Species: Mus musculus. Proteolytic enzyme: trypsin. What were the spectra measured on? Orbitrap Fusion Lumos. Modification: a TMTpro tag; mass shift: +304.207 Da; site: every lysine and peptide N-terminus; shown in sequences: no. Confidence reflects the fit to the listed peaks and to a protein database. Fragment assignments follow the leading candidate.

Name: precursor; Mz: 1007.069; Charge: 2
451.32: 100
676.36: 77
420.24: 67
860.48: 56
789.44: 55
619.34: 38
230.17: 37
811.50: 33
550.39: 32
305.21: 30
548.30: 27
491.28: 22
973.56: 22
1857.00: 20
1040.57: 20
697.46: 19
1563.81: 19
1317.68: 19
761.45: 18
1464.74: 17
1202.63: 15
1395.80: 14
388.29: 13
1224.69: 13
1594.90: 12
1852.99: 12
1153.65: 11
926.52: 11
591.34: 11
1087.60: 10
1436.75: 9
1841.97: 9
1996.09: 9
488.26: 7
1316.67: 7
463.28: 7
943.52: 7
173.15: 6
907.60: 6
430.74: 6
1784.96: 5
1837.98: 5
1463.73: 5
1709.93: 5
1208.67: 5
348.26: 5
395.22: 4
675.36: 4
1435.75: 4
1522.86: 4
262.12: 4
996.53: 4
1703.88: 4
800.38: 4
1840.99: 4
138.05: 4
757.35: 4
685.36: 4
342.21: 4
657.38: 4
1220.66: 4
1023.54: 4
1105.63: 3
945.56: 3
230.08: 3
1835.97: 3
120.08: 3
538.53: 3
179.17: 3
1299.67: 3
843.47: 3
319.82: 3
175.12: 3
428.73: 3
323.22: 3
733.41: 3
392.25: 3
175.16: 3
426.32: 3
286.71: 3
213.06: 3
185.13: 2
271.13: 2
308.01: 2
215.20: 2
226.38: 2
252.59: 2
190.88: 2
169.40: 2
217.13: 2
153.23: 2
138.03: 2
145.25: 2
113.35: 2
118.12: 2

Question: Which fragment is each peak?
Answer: 451.32 -> y1 +K; 550.39 -> y2 +V; 697.46 -> y3 +F; 811.50 -> y4 +N; 926.52 -> y5 +D; 1040.57 -> y6 +N; 1153.65 -> y7 +L; 1224.69 -> y8 +A; 1522.86 -> y12; 420.24 -> b1 +D; 491.28 -> b2 +A; 548.30 -> b3 +G; 619.34 -> b4 +A; 676.36 -> b5 +G; 789.44 -> b6 +I; 860.48 -> b7 +A; 973.56 -> b8 +L; 1087.60 -> b9 +N; 1202.63 -> b10 +D; 1316.67 -> b11 +N; 1463.73 -> b12 +F; 1023.54 -> y6-NH3; 392.25 -> a1; 463.28 -> a2; 591.34 -> a4; 761.45 -> a6; 945.56 -> a8; 1435.75 -> a12; 185.13 -> int. IA; 230.08 -> int. ND; 262.12 -> int. NF; 120.08 -> imm F; 305.21 -> cleaved tag

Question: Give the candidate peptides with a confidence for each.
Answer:
1. DAGAGIALNDNFVK (very strong)

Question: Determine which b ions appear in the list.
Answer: b1, b2, b3, b4, b5, b6, b7, b8, b9, b10, b11 and b12.

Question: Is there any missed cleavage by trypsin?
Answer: Missed sites: 0.

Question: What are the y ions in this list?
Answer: y1, y2, y3, y4, y5, y6, y7, y8 and y12.